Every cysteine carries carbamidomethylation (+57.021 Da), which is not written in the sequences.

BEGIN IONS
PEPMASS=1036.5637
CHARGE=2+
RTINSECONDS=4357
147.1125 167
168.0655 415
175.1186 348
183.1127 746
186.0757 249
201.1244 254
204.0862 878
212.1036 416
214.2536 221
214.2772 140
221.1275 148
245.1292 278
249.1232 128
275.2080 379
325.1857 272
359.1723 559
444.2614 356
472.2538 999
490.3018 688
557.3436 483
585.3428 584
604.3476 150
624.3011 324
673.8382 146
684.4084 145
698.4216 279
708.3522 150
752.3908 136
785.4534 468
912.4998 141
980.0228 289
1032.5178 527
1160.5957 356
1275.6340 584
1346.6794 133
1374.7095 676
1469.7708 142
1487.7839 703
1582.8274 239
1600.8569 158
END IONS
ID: LPNFILVDKGQNENPFVK
Confidence: 99%
Alternative assignments: n/a
Modified residues: none
Matched intensity: 63%
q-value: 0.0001
Protein's organism: Dreissena polymorpha
Measured neutral mass: 2071.113 Da
Order not fixed by the main ion series: P2-N3, G10-E13, P15-V17
Peak identities: y1 147.1125; y4 490.3018; y5 604.3476; y9 1032.5178; y10 1160.5957; y11 1275.6340; y12 1374.7095; y13 1487.7839; y14 1600.8569; y17(2+) 980.0228; b3 325.1857; b4 472.2538; b5 585.3428; b6 698.4216; b14 1582.8274; y13-H2O 1469.7708; a4 444.2614; a5 557.3436; internal PN 212.1036; internal PF 245.1292; internal PNF 359.1723; internal PNFILV 684.4084

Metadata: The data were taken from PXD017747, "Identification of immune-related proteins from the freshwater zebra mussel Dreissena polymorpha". In terms of species, the sample is from Dreissena polymorpha. Protein cleavage by trypsin. Which instrument? Q Exactive HF.